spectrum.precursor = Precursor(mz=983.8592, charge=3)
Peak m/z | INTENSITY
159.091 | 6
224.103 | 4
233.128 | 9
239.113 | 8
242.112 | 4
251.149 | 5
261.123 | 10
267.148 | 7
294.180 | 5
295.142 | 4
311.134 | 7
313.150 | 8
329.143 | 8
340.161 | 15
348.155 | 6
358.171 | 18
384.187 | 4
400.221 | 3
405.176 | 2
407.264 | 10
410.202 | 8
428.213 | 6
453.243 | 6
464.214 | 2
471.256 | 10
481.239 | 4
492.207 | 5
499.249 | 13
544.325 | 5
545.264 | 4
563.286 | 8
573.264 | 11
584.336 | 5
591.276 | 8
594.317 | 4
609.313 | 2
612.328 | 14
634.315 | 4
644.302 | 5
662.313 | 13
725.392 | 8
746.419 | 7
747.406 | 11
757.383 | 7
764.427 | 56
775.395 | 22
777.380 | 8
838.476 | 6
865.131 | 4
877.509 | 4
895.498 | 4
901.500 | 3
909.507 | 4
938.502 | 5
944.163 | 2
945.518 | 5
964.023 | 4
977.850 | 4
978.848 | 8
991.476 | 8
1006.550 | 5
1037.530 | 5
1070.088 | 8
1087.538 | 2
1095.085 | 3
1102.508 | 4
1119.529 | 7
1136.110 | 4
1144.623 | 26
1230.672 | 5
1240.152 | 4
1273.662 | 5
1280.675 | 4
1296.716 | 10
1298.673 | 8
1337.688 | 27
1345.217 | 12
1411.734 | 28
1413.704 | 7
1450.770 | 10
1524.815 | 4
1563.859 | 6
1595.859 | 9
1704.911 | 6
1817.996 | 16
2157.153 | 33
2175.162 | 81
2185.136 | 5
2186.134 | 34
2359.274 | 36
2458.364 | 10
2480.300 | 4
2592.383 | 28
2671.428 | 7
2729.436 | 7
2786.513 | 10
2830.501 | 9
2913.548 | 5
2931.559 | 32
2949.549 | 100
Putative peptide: YPSGSVALPSQWLLIGHHELPPVLHTT (confidence 99%)
Formula: C138H209N35O37
Theoretical neutral mass: 2948.5549 Da
Mass error: +0.3 ppm
Bonds covered: 20 of 26
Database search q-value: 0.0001
From protein: Serine/threonine-protein kinase/endoribonuclease IRE2 (ERN2, Q76MJ5)
Residues: 346-372
Taxon: Homo sapiens
Peptide ends: one end was not made by the enzyme
Ion assignments: 358.171 y3, 471.256 y4, 764.427 y7, 877.509 y8, 1006.550 y9, 1280.675 y11, 1337.688 y12, 1450.770 y13, 1563.859 y14, 2175.162 y19, 1144.623 y20++, 2359.274 y21, 2458.364 y22, 1345.217 y25++, 2786.513 y26, 261.123 b2, 348.155 b3, 405.176 b4, 492.207 b5, 591.276 b6, 662.313 b7, 775.395 b8, 1087.538 b11, 2186.134 b20, 1240.152 b23++, 2592.383 b24, 1296.716 b24++, 2729.436 b25, 2830.501 b26, 340.161 y3-H2O, 453.243 y4-H2O, 746.419 y7-H2O, 2157.153 y19-H2O, 1136.110 y20-NH3++, 2671.428 y25-H2O, 573.264 b6-H2O, 644.302 b7-H2O, 757.383 b8-H2O, 1595.859 b15-NH3, 233.128 a2, 464.214 a5, 634.315 a7, 747.406 a8, 977.850 precursor-H2O+++, 2949.549 precursor, 224.103 internal PSG-H2O, 239.113 internal HT, 242.112 internal PSG, 251.149 internal LH, 294.180 internal PPV, 295.142 internal PSQ-H2O, 313.150 internal PSQ, 329.143 internal PSGS, 407.264 internal LPPV, 428.213 internal PSGSV, 499.249 internal PSGSVA, 544.325 internal PPVLH, 725.392 internal PSQWLL, 159.091 immonium W

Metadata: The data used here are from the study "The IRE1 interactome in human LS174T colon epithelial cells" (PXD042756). Species of origin: Homo sapiens. Affinity purification mass spectrometry in LS174T colon epithelial cells compared interaction partners of FLAG-tagged IRE1beta and IRE1alpha against empty-vector control cells. Transgene expression was induced with doxycycline, with three pulldown repeats per condition. Sample details: strain: LS174T; material: colon epithelial cell line. Protein cleavage by trypsin. For these measurements the instrument was Q Exactive. The software merged each recognised isotope cluster into one peak at charge 1.